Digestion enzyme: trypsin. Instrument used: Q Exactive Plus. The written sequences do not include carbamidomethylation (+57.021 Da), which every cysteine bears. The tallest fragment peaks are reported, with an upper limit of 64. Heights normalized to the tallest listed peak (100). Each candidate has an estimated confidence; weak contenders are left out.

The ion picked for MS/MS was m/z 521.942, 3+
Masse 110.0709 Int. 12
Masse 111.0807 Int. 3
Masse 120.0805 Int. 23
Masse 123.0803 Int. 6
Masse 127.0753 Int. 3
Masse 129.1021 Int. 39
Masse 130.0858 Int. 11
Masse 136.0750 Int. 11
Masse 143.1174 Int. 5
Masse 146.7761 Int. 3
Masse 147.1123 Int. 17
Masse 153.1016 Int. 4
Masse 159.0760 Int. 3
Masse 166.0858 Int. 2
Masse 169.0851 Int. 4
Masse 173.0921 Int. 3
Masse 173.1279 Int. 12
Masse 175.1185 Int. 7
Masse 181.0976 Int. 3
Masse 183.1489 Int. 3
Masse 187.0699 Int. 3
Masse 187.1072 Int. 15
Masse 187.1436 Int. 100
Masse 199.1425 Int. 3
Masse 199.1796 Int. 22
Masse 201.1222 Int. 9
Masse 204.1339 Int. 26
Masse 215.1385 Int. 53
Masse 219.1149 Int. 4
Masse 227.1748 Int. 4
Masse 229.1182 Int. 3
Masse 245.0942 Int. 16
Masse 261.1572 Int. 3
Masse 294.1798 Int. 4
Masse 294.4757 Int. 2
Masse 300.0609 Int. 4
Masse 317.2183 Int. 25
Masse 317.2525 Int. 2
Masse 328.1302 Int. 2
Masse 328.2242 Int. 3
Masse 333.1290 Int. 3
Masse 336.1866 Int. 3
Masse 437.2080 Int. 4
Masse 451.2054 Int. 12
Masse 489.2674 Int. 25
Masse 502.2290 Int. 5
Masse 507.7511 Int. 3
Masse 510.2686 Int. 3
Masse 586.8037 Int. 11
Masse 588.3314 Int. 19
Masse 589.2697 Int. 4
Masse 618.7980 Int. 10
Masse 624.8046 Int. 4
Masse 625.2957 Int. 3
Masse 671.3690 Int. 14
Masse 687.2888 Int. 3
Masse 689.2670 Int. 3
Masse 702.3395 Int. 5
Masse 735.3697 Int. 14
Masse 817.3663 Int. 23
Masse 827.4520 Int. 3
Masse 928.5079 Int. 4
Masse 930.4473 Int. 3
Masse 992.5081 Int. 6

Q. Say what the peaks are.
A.
147.11: y1 +K
204.13: y2 +G
317.22: y3 +I
489.27: y5 +GD
588.33: y6 +V
735.37: y7 +M[Oxidation]
992.51: y10 +TGV
618.80: y12++ +PM[Oxidation]
215.14: b2 +TL
328.22: b3 +L
129.10: y1-H2O
130.09: y1-NH3
187.11: y2-NH3
671.37: y7-CH4SO
928.51: y10-CH4SO
586.80: y12-CH4SO++
187.14: a2
159.08: internal-TG
199.18: internal-LL-CO
201.12: internal-DI-CO
227.17: internal-LL
229.12: internal-DI
245.09: internal-PM[Oxidation]
502.23: internal-PM[Oxidation]TGV

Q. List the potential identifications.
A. TLLPM[Oxidation]TGVM[Oxidation]VGDIGK [0.99]

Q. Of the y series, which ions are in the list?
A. y1, y2, y3, y5, y6, y7, y10 and y12.